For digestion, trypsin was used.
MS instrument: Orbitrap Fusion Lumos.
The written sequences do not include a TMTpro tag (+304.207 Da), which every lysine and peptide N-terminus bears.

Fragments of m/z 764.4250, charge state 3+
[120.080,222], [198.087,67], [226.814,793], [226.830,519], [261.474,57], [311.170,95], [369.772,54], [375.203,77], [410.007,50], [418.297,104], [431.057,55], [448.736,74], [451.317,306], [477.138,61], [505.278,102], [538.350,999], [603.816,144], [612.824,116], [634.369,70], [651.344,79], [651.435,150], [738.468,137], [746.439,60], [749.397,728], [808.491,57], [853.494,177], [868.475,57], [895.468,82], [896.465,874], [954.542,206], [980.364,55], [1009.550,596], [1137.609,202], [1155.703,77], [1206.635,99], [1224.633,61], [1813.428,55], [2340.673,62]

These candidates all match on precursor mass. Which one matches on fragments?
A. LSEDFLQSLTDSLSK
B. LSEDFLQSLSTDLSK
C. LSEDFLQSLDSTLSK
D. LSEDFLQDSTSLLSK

Pick A, LSEDFLQSLTDSLSK.

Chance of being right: 99%
Peaks accounted for: {"immonium F": 120.080, "b1+": 418.297, "y1+": 451.317, "y2+": 538.350, "b3+": 634.369, "y3+": 651.435, "y4+": 738.468, "b4+": 749.397, "y5+": 853.494, "a5+": 868.475, "b5+": 896.465, "y6+": 954.542, "b6+": 1009.550, "b7+": 1137.609, "b8-H2O+": 1206.635, "b8+": 1224.633}